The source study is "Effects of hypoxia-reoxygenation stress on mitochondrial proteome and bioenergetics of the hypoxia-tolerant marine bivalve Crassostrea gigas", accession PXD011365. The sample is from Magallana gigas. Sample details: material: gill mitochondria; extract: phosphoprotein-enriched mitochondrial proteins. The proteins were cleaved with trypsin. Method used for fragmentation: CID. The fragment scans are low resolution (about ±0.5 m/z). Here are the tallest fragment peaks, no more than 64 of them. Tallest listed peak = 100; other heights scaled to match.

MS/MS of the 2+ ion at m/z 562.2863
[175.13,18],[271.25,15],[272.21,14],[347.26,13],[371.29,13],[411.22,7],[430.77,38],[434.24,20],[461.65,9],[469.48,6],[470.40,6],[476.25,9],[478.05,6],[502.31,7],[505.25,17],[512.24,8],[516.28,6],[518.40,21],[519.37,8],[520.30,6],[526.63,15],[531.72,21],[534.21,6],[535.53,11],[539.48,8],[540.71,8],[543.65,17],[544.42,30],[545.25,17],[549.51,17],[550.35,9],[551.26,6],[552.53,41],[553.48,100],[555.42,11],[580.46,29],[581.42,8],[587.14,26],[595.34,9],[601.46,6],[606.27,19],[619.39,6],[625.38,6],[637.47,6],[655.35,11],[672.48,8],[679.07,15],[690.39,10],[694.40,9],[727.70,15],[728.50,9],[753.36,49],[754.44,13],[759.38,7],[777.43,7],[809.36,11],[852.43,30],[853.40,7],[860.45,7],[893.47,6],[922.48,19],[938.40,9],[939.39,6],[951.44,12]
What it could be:
1. TAVVFTASGDR (prob. 0.90)
Mods: none
Formula: C48H78N14O17
Calculated mass: 1122.5669 Da
Precursor mass error: -7.9 ppm
Bond coverage: 8 of 10
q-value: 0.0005
Neutral mass: 1122.558 Da
Order taken from the database: T1-A2, G9-D10
Fragment ions: y1 175.13, y3 347.26, b4 371.29, y4 434.24, y9^2+ 476.25, y5 505.25, b5 518.40, b5 isotope 519.37, prec-H2O^2+ 553.48, b6-H2O 601.46, y6 606.27, b6 619.39, b7-H2O 672.48, b7 690.39, y7 753.36, y7 isotope 754.44, b8-H2O 759.38, b8 777.43, y8 852.43, y8 isotope 853.40, y9 951.44